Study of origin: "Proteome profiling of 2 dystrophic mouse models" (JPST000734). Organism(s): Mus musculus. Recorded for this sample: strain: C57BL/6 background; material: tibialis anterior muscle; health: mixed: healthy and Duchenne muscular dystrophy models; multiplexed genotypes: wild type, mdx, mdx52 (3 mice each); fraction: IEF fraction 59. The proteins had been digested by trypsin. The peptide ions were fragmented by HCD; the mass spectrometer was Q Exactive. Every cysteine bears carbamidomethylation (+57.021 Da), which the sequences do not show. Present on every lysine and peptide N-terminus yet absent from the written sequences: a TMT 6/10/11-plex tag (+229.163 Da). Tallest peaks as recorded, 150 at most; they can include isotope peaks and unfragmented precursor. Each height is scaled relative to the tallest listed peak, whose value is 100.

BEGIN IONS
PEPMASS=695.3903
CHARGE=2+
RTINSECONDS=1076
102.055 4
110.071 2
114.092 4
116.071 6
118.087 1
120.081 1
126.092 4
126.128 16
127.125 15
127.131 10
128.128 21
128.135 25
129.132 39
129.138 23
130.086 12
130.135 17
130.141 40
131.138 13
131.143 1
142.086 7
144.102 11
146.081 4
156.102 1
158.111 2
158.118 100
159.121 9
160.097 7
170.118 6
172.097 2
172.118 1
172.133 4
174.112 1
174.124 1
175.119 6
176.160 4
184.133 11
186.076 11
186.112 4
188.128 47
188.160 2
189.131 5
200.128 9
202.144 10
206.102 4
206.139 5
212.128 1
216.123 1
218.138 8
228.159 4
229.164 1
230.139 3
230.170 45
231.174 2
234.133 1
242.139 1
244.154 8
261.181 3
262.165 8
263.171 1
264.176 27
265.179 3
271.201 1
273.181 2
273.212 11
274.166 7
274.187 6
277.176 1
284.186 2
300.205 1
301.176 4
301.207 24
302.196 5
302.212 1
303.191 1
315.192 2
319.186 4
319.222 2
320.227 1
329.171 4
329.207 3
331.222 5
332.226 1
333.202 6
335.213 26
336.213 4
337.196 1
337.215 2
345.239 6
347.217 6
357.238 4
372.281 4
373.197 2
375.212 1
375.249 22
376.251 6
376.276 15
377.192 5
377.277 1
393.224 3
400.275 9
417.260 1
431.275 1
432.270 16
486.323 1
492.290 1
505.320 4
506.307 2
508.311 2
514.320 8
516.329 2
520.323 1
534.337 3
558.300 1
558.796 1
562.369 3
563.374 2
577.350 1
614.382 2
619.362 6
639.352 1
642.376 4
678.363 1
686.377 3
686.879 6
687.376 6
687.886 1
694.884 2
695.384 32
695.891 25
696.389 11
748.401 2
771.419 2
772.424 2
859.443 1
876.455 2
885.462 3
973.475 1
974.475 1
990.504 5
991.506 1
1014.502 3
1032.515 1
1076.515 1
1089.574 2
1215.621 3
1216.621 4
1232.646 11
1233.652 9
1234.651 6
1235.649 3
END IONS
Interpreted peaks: 376.276 -> y1, 505.320 -> y2, 619.362 -> y3, 748.401 -> y4, 876.455 -> y5, 990.504 -> y6, 1089.574 -> y7, 301.207 -> b1, 400.275 -> b2, 514.320 -> b3, 642.376 -> b4, 771.419 -> b5, 885.462 -> b6, 1014.502 -> b7, 859.443 -> y5-NH3, 973.475 -> y6-NH3, 273.212 -> a1, 372.281 -> a2, 486.323 -> a3, 614.382 -> a4, 686.879 -> precursor-NH3 2+, 102.055 -> imm(E), 230.170 -> intact tag, 126.128 -> reporter ion, 127.125 -> reporter ion, 127.131 -> reporter ion, 128.128 -> reporter ion, 128.135 -> reporter ion, 129.132 -> reporter ion, 129.138 -> reporter ion, 130.135 -> reporter ion, 130.141 -> reporter ion, 131.138 -> reporter ion, 131.143 -> reporter ion, 231.174 -> intact tag iso1, 302.212 -> b1 iso1, 377.277 -> y1 iso1, 687.376 -> precursor-NH3 2+ iso1, 772.424 -> b5 iso1, 974.475 -> y6-NH3 iso1, 991.506 -> y6 iso1
Assignment: AVNQENEK
Posterior probability: 0.99
Modified residues: only the fixed ones
Calculated mass: 1388.7665 Da
Intensity explained: 37%
Cleavages seen: 7 of 7
Species: Mus musculus
Neutral mass: 1388.766 Da